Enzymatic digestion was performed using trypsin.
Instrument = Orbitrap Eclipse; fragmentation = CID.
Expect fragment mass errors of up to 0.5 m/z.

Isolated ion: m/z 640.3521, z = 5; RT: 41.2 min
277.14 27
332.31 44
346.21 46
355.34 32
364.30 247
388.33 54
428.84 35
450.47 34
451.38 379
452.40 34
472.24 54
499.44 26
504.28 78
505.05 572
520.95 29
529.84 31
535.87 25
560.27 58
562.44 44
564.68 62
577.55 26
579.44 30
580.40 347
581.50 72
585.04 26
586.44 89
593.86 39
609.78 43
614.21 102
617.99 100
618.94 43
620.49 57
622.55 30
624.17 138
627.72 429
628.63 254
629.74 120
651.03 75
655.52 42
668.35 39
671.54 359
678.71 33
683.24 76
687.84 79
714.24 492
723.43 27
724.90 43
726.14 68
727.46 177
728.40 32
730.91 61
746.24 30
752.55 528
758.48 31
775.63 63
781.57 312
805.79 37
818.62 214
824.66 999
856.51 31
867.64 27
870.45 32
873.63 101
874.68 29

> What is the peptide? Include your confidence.
[TMTpro]-SLAK[TMTpro]PETDK[TMTpro]EQDSEM[Oxidation]EK[TMTpro]
P(correct): 99%

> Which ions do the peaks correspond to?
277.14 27 unknown
332.31 44 unknown
346.21 46 unknown
355.34 32 unknown
364.30 247 a1 or y3²⁺
388.33 54 unknown
428.84 35 unknown
450.47 34 unknown
451.38 379 y1
452.40 34 y1 iso1
472.24 54 unknown
499.44 26 unknown
504.28 78 unknown
505.05 572 b4²⁺
520.95 29 unknown
529.84 31 unknown
535.87 25 unknown
560.27 58 unknown
562.44 44 unknown
564.68 62 unknown
577.55 26 unknown
579.44 30 unknown
580.40 347 y2
581.50 72 y2 iso1
585.04 26 unknown
586.44 89 unknown
593.86 39 unknown
609.78 43 unknown
614.21 102 unknown
617.99 100 b6²⁺
618.94 43 unknown
620.49 57 unknown
622.55 30 unknown
624.17 138 unknown
627.72 429 unknown
628.63 254 unknown
629.74 120 unknown
651.03 75 unknown
655.52 42 unknown
668.35 39 unknown
671.54 359 b10³⁺
678.71 33 unknown
683.24 76 unknown
687.84 79 unknown
714.24 492 b11³⁺
723.43 27 unknown
724.90 43 unknown
726.14 68 unknown
727.46 177 y3
728.40 32 y3 iso1
730.91 61 unknown
746.24 30 unknown
752.55 528 b12³⁺
758.48 31 unknown
775.63 63 unknown
781.57 312 b13³⁺
805.79 37 unknown
818.62 214 unknown
824.66 999 b14³⁺
856.51 31 y4
867.64 27 unknown
870.45 32 unknown
873.63 101 b15³⁺
874.68 29 unknown

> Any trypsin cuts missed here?
1 missed, following K9.

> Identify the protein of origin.
Nuclear autoantigenic sperm protein (NASP, P49321), residues 164 to 180.